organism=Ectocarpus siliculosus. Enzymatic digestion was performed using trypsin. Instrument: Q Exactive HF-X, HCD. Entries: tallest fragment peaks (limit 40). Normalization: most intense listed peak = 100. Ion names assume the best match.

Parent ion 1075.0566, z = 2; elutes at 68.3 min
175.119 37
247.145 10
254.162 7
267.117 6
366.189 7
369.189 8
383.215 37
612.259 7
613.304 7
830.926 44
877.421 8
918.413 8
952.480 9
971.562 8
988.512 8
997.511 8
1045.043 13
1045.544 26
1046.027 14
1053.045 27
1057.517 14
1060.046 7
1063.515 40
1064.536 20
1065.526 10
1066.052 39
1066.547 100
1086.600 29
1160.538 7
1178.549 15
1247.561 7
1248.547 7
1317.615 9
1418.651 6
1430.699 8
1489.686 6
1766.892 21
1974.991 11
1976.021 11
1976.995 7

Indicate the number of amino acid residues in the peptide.
The peptide is 18 residues long.

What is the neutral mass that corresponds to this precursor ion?
2148.099 Da, where the mass equals 2 times (m/z − 1.00728).

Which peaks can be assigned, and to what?
175.119 y1, 383.215 y3, 613.304 y5, 877.421 y7, 1063.515 y9, 1178.549 y10, 830.926 y14^2, 247.145 b2, 971.562 b8, 1086.600 b9, 1766.892 b15, 952.480 b16^2, 1974.991 b17, 366.189 y3-NH3, 1160.538 y10-H2O, 1317.615 y11-NH3, 1430.699 y12-NH3, 1066.052 parent-H2O^2, 1066.547 parent-NH3^2

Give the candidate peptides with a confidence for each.
VFLENVIRDSVTYTEHAR, high, 99%